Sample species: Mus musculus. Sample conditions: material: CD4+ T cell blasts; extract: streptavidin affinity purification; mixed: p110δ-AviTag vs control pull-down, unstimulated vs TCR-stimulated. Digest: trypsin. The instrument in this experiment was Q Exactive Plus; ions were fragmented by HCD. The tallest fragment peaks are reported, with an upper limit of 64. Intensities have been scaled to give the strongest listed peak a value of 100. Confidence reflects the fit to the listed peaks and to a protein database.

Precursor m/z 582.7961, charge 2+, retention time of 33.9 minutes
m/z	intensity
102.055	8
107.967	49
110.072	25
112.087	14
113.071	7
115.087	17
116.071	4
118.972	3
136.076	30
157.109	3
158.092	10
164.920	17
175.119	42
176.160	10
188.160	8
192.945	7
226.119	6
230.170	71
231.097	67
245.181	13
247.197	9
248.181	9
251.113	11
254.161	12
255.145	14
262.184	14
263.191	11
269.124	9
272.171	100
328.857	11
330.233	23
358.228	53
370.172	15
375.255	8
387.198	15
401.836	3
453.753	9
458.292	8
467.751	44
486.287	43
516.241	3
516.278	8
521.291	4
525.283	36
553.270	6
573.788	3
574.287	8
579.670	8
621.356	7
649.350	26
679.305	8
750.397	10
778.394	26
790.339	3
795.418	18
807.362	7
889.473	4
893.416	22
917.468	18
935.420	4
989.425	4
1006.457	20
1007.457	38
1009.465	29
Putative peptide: (tmt)-QYQEDPR (prob. 0.99)
PTMs: a TMT 6/10/11-plex tag on the N-terminus; Monoisotopic mass: 1163.5774 Da; Bond coverage: 6 of 6; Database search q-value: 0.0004; From protein: Serine/threonine-protein kinase VRK2 (Vrk2, Q8BN21); Species: Mus musculus; Neutral mass: 1163.578 Da
Labelled peaks: imm E = 102.06 | imm R-17 = 112.09 | imm Y = 136.08 | y1-18 = 157.11 | y1-17 = 158.09 | y1 = 175.12 | intact tag = 230.17 | y2-18 = 254.16 | y2-17 = 255.15 | y2 = 272.17 | a1 = 330.23 | b1 = 358.23 | y3-17 = 370.17 | y3 = 387.20 | y4 = 516.24 | b2 = 521.29 | p-18^2 = 573.79 | p-17^2 = 574.29 | a3 = 621.36 | b3 = 649.35 | a4 = 750.40 | b4 = 778.39 | y6-17 = 790.34 | y6 = 807.36 | b5 = 893.42